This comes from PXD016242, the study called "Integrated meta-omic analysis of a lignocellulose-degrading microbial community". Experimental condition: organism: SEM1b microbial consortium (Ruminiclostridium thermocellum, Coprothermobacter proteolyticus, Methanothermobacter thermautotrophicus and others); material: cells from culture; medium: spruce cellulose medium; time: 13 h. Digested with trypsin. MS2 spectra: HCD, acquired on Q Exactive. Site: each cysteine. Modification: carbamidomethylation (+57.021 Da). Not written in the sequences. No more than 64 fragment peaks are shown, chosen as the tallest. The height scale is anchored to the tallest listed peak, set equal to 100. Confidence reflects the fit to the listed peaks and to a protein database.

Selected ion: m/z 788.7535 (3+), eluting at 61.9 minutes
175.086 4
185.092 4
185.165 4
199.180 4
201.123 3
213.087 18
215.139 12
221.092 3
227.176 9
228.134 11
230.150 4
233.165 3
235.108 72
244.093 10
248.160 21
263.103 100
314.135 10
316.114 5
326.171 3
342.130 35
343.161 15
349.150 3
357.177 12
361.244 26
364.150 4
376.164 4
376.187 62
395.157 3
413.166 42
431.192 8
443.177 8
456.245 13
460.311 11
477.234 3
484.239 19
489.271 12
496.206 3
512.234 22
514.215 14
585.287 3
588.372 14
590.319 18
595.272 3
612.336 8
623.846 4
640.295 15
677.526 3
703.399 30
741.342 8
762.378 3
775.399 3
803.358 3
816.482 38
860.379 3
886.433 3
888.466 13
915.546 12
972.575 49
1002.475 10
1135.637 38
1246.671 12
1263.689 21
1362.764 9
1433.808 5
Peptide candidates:
  DFILTPDEAVQYGVIDQVITK [99%]
Modifications: none; Formula: C108H170N24O35; Error: +5.3 ppm; Explained intensity: 86%; Bond coverage: 16 of 20; Protein: ATP-dependent Clp protease proteolytic subunit (clpP, B5Y8Q6); Position in protein: 173-193
Matched peaks: 185.092: int PD-CO | 199.180: int IL-CO | 213.087: int PD | 215.139: int LT | 221.092: int YG | 227.176: int IL | 228.134: int VQ | 230.150: y2-H2O+ | 235.108: a2+ | 244.093: int DQ | 248.160: y2+ | 263.103: b2+ | 314.135: int TPD | 316.114: int DEA | 342.130: int PDE | 343.161: int DQV | 349.150: int QYG | 357.177: int IDQ | 361.244: y3+ | 376.187: b3+ | 413.166: int PDEA | 443.177: int TPDE | 456.245: int VIDQ | 460.311: y4+ | 489.271: b4+ | 512.234: int PDEAV | 588.372: y5+ | 590.319: b5+ | 640.295: int PDEAVQ | 703.399: y6+ | 816.482: y7+ | 915.546: y8+ | 972.575: y9+ | 1002.475: b9+ | 1135.637: y10+ | 1246.671: y11-NH3+ | 1263.689: y11+ | 1362.764: y12+ | 1433.808: y13+